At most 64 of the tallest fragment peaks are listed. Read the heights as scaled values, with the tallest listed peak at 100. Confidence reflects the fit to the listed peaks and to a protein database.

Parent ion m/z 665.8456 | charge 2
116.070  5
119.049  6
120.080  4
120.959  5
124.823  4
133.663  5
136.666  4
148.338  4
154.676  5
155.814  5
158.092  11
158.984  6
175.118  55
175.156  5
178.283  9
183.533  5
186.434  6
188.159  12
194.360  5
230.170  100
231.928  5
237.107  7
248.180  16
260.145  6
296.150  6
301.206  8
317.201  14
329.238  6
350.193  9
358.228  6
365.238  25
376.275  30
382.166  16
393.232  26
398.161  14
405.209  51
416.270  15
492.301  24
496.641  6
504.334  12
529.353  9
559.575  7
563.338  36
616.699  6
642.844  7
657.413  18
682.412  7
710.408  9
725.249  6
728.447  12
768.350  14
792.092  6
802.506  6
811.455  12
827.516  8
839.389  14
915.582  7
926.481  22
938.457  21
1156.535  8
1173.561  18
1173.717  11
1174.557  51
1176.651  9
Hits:
1) [TMT6plex]-YVAFTDTER - almost certain, 99%
Formula: C57[13C]4H92N13[15N]O19
Calculated mass: 1329.6768 Da
Share of listed intensity explained: 48%
Bond coverage: 7 of 8
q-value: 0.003
Specificity: one end was not made by the enzyme
Order not fixed by the main ion series: T7-E8
Annotation: 120.080 [F immonium] | 158.092 [y1-NH3] | 175.118 [y1] | 230.170 [whole tag] | 365.238 [a1] | 393.232 [b1] | 405.209 [y3] | 492.301 [b2] | 563.338 [b3] | 682.412 [a4] | 710.408 [b4] | 768.350 [y6] | 811.455 [b5] | 839.389 [y7] | 926.481 [b6] | 938.457 [y8]

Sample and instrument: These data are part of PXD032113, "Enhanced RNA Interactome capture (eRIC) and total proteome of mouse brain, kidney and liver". organism=Mus musculus. Conditions of this sample: strain: C57BL/6J; genotype: wild type. Proteins were cut into peptides with trypsin. Instrument = Orbitrap Fusion Lumos.